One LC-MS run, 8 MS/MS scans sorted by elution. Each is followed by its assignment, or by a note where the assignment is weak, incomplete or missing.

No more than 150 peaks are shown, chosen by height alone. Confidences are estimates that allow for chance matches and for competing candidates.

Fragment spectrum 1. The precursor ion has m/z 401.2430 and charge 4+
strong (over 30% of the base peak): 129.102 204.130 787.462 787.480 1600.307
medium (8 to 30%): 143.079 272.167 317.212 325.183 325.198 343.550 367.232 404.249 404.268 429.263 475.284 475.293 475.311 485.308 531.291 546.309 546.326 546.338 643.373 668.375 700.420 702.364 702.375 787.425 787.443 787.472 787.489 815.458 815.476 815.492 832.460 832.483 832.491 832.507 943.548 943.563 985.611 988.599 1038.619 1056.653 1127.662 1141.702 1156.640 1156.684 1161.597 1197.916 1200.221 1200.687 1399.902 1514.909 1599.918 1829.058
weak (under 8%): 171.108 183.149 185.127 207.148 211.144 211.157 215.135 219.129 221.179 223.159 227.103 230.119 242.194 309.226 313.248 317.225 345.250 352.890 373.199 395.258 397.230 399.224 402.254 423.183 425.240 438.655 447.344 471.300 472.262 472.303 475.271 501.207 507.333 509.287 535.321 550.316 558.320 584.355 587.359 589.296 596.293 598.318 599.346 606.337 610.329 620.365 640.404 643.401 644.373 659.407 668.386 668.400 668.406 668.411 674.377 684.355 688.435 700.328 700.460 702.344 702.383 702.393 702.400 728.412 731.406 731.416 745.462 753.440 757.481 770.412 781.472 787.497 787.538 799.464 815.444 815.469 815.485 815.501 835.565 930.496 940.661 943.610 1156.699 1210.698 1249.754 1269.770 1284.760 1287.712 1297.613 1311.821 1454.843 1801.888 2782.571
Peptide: SGKRLGCIKIAASLKG [good]
PTMs: none
Formula: C69H128N22O19S
Intensity explained: 26%
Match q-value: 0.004
Source protein: Ganglioside GM2 activator (GM2A, P17900)
Residues: 177-192
Observed mass: 1600.943 Da
Labelled peaks:
204.130 y2
215.135 b4++
317.212 y3
352.890 b10+++
399.224 b8-H2O++
404.249 y4
429.263 b4
472.262 b9++
475.284 y5
546.326 y6
587.359 y12++
599.346 b6
643.373 b13++
659.407 y7
674.377 a7
684.355 b7-H2O
702.375 b7
787.462 a8
787.497 y8
815.458 b8
943.548 b9
985.611 y10-H2O
1038.619 b10-H2O
1056.653 b10
1127.662 b11
1156.684 y12-NH3
1311.821 y13-H2O
1514.909 y15

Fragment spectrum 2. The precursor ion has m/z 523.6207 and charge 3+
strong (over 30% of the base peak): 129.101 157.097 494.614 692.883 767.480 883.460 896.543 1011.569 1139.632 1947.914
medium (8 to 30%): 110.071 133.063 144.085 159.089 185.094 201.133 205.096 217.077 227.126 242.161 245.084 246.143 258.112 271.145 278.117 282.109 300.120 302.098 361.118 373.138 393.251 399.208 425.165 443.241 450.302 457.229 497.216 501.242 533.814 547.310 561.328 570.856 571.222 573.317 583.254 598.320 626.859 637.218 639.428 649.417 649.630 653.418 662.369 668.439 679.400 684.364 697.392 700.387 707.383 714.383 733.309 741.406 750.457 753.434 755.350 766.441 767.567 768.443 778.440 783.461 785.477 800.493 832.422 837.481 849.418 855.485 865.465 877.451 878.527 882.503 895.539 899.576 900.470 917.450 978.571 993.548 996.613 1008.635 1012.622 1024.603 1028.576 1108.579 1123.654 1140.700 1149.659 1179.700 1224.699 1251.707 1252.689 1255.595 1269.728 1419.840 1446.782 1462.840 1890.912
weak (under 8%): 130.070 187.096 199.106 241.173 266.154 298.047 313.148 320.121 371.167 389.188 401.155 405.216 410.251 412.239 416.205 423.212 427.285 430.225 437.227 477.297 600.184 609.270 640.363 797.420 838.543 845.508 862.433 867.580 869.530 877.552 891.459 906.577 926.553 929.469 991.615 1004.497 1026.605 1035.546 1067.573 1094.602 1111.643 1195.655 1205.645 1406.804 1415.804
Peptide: SPDEGALVRAAKQLN [firm]
PTMs: none
Formula: C66H113N21O23
Intensity explained: 29%
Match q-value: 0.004
Source protein: Phospholipid-transporting ATPase IA (ATP8A1, Q9Y2Q0)
Residues: 505-519
Observed mass: 1567.840 Da
Labelled peaks:
133.063 y1
157.097 a2
185.094 b2
246.143 y2
258.112 int EGA
282.109 b3-H2O
300.120 b3
302.098 int DEG
373.138 int DEGA
427.285 int RAAK
494.614 y14+++
533.814 y10-NH3++
570.856 y11++
573.317 y5
598.320 b12++
626.859 y12-NH3++
662.369 b13++
684.364 y13-NH3++
692.883 y13++
741.406 y14++
783.461 y7-NH3
800.493 y7
882.503 y8-NH3
899.576 y8
1012.622 y9
1067.573 b11
1123.654 y11-NH3
1140.700 y11
1195.655 b12
1251.707 y12-H2O
1252.689 y12-NH3
1269.728 y12

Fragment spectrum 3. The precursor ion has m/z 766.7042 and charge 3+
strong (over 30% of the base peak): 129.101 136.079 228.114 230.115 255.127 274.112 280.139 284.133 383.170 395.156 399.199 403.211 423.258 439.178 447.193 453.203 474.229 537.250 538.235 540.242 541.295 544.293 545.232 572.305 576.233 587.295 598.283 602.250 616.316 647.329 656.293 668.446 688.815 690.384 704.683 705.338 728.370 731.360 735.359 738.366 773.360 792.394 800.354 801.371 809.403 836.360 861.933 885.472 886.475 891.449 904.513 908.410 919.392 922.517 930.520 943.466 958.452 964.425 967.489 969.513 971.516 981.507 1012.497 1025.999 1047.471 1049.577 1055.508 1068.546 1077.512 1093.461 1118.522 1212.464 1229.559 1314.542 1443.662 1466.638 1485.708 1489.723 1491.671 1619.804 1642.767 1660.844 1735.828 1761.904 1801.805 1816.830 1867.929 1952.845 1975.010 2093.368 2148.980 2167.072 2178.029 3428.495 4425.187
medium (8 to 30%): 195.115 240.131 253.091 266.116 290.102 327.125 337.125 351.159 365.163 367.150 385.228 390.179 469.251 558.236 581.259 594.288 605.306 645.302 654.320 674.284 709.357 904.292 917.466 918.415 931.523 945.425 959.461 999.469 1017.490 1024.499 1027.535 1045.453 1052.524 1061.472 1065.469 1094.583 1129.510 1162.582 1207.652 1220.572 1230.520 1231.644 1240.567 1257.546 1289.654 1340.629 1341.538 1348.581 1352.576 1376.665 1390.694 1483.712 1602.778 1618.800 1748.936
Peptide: no peptide assigned
Observed mass: 2297.091 Da

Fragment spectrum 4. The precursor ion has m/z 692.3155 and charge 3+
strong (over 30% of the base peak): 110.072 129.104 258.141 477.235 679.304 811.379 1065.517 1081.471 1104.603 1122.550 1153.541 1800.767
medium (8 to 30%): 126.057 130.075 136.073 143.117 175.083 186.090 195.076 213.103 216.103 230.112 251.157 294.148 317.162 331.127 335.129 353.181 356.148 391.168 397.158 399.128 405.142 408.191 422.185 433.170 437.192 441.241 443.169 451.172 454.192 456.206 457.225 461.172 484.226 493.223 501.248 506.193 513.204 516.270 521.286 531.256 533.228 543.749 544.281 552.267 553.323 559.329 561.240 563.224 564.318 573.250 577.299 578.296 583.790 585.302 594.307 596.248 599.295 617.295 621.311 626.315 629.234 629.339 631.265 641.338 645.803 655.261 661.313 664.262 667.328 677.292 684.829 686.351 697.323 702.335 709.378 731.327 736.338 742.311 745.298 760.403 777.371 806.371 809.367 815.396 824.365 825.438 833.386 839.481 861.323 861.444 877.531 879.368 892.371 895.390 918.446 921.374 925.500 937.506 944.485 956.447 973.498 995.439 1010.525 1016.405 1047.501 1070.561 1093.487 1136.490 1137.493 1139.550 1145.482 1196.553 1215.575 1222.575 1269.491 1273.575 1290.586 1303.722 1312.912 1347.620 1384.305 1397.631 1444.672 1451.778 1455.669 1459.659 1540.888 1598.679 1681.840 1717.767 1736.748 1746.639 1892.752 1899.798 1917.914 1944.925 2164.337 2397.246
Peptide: [Gln->pyro-Glu]-QNLDSMLHGTGMKSDSDQK [good]
PTMs: cyclisation to pyroglutamate on the N-terminus
Formula: C83H135N25O33S2
Intensity explained: 27%
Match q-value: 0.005
Source protein: Bone morphogenetic protein receptor type-1A (BMPR1A, P36894)
Residues: 24-42
Observed mass: 2073.925 Da
Labelled peaks:
110.072 imm H
129.104 y1-H2O
216.103 int GTG
230.112 y4-H2O++
258.141 y2-NH3
317.162 int GMK
331.127 int SDQ
454.192 b4
477.235 y4
617.295 y17+++
645.803 y12++
655.261 b6-NH3
679.304 y6
702.335 y13++
811.379 y15++
892.371 b17-NH3++
921.374 y8-NH3
995.439 y9
1136.490 y11-NH3
1137.493 b11
1153.541 y11
1273.575 y12-NH3
1290.586 y12
1598.679 b15
1736.748 y16
1800.767 b17

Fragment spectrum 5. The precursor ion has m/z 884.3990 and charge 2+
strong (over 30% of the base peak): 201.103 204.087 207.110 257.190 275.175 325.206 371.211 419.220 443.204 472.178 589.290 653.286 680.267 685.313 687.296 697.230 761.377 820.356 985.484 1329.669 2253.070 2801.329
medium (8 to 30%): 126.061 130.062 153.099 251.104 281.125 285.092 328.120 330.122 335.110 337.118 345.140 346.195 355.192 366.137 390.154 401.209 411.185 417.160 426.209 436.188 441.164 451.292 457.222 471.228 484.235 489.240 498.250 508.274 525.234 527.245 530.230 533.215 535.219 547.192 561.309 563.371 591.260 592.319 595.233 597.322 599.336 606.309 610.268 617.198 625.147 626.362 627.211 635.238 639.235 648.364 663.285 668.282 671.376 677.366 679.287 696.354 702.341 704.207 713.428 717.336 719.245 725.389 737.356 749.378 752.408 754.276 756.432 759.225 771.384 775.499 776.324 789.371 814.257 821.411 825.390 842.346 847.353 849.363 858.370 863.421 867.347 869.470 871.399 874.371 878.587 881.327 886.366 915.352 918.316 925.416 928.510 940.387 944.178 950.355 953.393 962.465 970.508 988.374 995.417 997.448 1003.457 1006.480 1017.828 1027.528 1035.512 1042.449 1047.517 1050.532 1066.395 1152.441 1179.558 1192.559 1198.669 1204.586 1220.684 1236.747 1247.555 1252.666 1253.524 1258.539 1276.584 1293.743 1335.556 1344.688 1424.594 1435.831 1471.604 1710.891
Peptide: MDPMNEYNALNEAKQ [good]
PTMs: none
Formula: C73H114N20O27S2
Intensity explained: 11%
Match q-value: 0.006
Source protein: 45 kDa calcium-binding protein (SDF4, Q9BRK5)
Residues: 307-321
Observed mass: 1766.783 Da
Labelled peaks:
275.175 y2
346.195 y3
457.222 y4-H2O
589.290 y5
761.377 y13++
869.470 y8-H2O
881.327 b7
1050.532 y9
1066.395 b9
1179.558 y10
1276.584 y11-NH3
1424.594 y12

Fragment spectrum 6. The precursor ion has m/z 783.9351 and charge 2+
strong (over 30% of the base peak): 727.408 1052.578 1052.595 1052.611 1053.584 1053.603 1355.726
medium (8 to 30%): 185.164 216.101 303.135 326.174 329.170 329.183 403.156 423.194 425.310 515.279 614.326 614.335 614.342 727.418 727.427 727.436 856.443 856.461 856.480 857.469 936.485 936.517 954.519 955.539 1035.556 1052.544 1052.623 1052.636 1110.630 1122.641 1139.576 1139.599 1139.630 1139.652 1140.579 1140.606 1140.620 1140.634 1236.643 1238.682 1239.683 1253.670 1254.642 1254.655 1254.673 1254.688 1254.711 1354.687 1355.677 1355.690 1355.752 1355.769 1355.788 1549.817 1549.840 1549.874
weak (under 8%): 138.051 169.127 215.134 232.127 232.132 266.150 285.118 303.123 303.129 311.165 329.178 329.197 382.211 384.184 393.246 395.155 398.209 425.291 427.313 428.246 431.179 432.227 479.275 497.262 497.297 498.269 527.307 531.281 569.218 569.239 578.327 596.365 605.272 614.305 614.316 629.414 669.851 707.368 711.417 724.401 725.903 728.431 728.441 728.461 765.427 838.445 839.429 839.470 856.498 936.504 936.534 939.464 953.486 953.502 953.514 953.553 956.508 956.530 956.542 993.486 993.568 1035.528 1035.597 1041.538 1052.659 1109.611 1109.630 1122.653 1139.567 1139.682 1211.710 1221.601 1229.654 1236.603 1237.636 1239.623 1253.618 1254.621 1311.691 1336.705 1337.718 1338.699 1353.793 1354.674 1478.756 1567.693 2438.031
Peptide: VLTNSPVELREPNV [firm]
PTMs: none
Formula: C68H115N19O23
Intensity explained: 27%
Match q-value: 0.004
Source protein: HLA class II histocompatibility antigen, DR alpha chain (HLA-DRA, P01903)
Residues: 116-129
Observed mass: 1565.856 Da
Labelled peaks:
185.164 a2
232.127 y2
285.118 int TNS-H2O
303.129 int TNS
326.174 int PVE
329.183 y3
398.209 int NSPV
428.246 b4
497.262 b5-H2O
498.269 b5-NH3
515.279 b5
614.326 y5
711.417 b7
724.401 int PVELRE
725.903 y13-NH3++
727.408 y6
838.445 y7-H2O
839.429 y7-NH3
856.461 y7
936.517 b9-NH3
953.514 b9
955.539 y8
956.530 y8 isotope
956.542 y8 isotope
1035.556 y9-NH3
1052.578 y9
1109.630 b10
1139.599 y10
1221.601 b11-NH3
1236.643 y11-NH3
1237.636 y11-NH3 isotope
1238.682 b11
1239.683 b11 isotope
1253.670 y11
1254.655 y11 isotope
1336.705 y12-H2O
1337.718 y12-NH3
1338.699 y12-NH3 isotope
1354.687 y12
1355.677 y12 isotope
1355.690 y12 isotope

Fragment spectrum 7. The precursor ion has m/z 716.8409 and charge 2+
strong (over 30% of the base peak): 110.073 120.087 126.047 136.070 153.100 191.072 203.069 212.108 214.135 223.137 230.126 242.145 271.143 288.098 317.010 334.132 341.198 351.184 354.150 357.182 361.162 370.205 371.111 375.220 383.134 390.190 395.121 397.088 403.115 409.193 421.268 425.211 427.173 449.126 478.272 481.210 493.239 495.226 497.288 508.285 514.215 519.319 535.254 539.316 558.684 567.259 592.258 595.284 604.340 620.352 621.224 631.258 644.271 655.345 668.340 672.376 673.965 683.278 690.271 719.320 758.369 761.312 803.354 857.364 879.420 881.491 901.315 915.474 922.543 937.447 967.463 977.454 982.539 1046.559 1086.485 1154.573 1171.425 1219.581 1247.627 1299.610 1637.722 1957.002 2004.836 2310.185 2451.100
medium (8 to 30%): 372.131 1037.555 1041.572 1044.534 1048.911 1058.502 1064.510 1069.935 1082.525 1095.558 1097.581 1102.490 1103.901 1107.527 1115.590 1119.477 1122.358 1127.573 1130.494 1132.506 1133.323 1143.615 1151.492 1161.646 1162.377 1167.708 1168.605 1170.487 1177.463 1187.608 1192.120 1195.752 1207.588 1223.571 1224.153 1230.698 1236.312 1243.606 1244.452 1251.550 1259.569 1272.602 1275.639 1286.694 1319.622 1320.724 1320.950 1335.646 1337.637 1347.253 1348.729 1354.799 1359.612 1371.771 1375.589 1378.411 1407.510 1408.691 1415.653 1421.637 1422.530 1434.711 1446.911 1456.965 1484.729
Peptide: unidentified
Observed mass: 1431.667 Da

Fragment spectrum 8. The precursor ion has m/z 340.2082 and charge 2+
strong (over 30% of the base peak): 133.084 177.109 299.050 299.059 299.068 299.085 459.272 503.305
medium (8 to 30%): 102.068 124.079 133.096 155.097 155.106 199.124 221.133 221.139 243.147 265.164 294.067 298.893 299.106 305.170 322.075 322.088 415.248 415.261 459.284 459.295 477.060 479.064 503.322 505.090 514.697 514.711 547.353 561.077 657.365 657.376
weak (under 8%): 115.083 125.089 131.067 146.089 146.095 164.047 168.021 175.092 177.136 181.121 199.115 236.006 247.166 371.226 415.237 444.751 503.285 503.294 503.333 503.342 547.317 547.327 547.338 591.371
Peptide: not identified
Observed mass: 678.402 Da

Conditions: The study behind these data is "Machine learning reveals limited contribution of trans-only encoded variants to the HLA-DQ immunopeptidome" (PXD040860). This sample is of Homo sapiens origin. Experimental condition: run type: fraction series; strain: IHW09013; material: HLA-homozygous B lymphoblastoid cells; medium: RPMI with 15% fetal bovine serum and sodium pyruvate; extract: HLA-DQ-bound peptides (SPVL3 antibody affinity eluate); fraction: RP-HPLC fraction 20. The spectra come from peptides that were not subjected to protease digestion. The peptides were measured on TripleTOF 5600.